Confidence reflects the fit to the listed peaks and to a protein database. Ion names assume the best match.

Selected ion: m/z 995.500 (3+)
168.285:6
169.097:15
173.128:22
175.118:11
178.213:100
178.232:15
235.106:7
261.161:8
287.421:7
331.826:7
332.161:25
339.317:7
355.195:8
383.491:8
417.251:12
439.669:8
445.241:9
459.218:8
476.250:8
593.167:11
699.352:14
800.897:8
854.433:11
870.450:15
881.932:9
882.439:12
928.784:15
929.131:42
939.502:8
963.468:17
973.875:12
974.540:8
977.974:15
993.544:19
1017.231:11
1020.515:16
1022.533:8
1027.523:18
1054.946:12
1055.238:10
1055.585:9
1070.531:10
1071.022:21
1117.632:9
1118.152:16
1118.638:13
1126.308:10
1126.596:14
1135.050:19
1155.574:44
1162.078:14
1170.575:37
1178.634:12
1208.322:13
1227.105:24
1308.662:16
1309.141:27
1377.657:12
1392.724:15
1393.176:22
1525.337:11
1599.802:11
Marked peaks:
| m/z | ion |
|---|---|
| 173.128 | a2 |
| 175.118 | y1 |
| 332.161 | PAY internal |
| 699.352 | y12++ |
| 881.932 | y15++ |
| 882.439 | y15++ M+1 |
| 963.468 | y16++ |
| 1027.523 | y9 |
| 1070.531 | y18++ |
| 1135.050 | y19++ |
| 1155.574 | y11 |
| 1162.078 | y20-NH3++ |
| 1170.575 | y20++ |
| 1227.105 | y21++ |
| 1308.662 | y22++ |
| 1599.802 | y14 |
Putative peptide: SIPAYLAETLYYAMK(+114.04)GAGTDDHTLIR
Estimated confidence: probable, 90%
Formula: C133H206N34O42S; Monoisotopic mass: 2983.4750 Da; Bonds covered: 12 of 25; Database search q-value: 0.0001; Protein: Annexin A5 (ANXA5, P08758); Taxon: Homo sapiens

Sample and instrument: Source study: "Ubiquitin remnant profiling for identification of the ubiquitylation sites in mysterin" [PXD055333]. Sample: Homo sapiens. The sample: strain: HEK293T; material: cells; genotype: mysterin RING finger mutant (H4014N) overexpression; extract: K-ε-GG ubiquitin remnant peptide enrichment. Cleaved with trypsin. The instrument was Orbitrap Fusion Lumos, and the fragmentation method was HCD.